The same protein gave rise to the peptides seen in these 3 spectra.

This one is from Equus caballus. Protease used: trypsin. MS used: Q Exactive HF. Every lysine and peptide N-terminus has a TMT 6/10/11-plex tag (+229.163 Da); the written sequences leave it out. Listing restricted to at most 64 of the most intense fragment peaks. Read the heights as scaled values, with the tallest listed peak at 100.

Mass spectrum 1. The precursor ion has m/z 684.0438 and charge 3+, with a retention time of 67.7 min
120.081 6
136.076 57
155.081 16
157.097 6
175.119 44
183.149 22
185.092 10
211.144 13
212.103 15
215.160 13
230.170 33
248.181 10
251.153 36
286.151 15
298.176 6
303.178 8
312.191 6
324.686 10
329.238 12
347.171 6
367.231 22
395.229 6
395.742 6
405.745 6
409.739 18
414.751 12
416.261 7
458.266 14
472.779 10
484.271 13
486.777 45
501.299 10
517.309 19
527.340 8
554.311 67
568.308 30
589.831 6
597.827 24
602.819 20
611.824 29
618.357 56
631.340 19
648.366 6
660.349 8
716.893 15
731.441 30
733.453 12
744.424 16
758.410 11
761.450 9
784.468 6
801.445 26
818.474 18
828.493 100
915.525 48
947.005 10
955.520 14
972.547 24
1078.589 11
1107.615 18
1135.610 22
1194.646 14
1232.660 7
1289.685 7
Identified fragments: 175.119 y1 +R | 303.178 y2 +Q | 416.261 y3 +I | 517.309 y4 +T | 618.357 y5 +T | 731.441 y6 +L | 828.493 y7 +P | 414.751 y7++ | 1078.589 y9 +YS | 1232.660 y11 +PG | 1289.685 y12 +G | 501.299 b2 +RD | 251.153 b2++ | 648.366 b3 +F | 324.686 b3++ | 761.450 b4 +L | 818.474 b5 +G | 409.739 b5++ | 915.525 b6 +P | 458.266 b6++ | 972.547 b7 +G | 486.777 b7++ | 1135.610 b8 +Y | 568.308 b8++ | 611.824 b9++ +S | 660.349 b10++ +P | 716.893 b11++ +L | 286.151 y2-NH3 | 405.745 y7-H2O++ | 484.271 b2-NH3 | 631.340 b3-NH3 | 744.424 b4-NH3 | 801.445 b5-NH3 | 955.520 b7-NH3 | 602.819 b9-H2O++ | 758.410 b12-H2O++ | 733.453 a4 | 1107.615 a8 | 155.081 internal GP | 157.097 internal SP-CO | 183.149 internal PL-CO | 185.092 internal SP | 211.144 internal PL | 212.103 internal GPG | 298.176 internal SPL | 312.191 internal PLT | 120.081 Imm-F | 136.076 Imm-Y | 230.170 intact tag
Best candidate: RDFLGPGYSPLTTIQR, high, 99%

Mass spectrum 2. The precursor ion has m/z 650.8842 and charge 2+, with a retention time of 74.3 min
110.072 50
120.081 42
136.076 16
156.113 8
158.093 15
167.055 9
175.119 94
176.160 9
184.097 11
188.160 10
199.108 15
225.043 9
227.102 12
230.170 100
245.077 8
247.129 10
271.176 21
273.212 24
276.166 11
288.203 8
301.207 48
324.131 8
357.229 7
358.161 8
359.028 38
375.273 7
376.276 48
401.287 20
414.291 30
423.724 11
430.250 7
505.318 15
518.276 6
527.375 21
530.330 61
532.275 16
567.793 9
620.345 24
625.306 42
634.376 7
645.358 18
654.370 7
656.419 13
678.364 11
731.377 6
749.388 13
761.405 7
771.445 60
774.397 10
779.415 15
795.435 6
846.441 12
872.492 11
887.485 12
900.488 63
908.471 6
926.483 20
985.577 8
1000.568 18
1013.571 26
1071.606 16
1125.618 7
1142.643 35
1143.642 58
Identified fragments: 175.119 y1 +R | 288.203 y2 +L | 401.287 y3 +L | 530.330 y4 +E | 645.358 y5 +D | 774.397 y6 +E | 887.485 y7 +L | 1000.568 y8 +L | 301.207 b1 +A | 414.291 b2 +L | 527.375 b3 +L | 656.419 b4 +E | 771.445 b5 +D | 900.488 b6 +E | 1013.571 b7 +L | 158.093 y1-NH3 | 271.176 y2-NH3 | 273.212 a1 | 872.492 a6 | 985.577 a7 | 245.077 internal ED | 358.161 internal LED | 230.170 intact tag
Best candidate: ALLEDELLR, high, 99%

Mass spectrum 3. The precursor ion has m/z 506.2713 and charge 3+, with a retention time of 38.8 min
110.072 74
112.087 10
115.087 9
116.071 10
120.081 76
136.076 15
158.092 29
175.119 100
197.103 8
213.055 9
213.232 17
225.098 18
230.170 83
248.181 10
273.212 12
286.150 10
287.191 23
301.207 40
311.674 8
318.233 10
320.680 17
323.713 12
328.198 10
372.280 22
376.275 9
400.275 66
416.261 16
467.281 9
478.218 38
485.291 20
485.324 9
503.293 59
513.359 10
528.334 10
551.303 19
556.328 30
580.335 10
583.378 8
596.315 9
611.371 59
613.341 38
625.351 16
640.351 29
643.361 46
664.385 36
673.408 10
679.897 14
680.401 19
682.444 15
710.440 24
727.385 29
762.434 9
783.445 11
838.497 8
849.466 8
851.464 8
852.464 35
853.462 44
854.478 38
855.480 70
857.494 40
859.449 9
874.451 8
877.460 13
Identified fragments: 175.119 y1 +R | 416.261 y4 +AGL | 503.293 y5 +S | 640.351 y6 +H | 320.680 y6++ | 727.385 y7 +S | 874.451 y8 +F | 301.207 b1 +A | 485.291 b3 +PS | 556.328 b4 +A | 643.361 b5 +S | 877.460 b7 +FS | 158.092 y1-NH3 | 328.198 y3-NH3 | 311.674 y6-H2O++ | 467.281 b3-H2O | 625.351 b5-H2O | 859.449 b7-H2O | 273.212 a1 | 528.334 a4 | 849.466 a7 | 197.103 internal SH-CO | 225.098 internal SH | 110.072 Imm-H | 112.087 Imm-R-NH3 | 120.081 Imm-F | 230.170 intact tag
Best candidate: APSASFSHSAGLR, high, 99%

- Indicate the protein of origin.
  Synemin (SYNM, A0A9L0S1K2).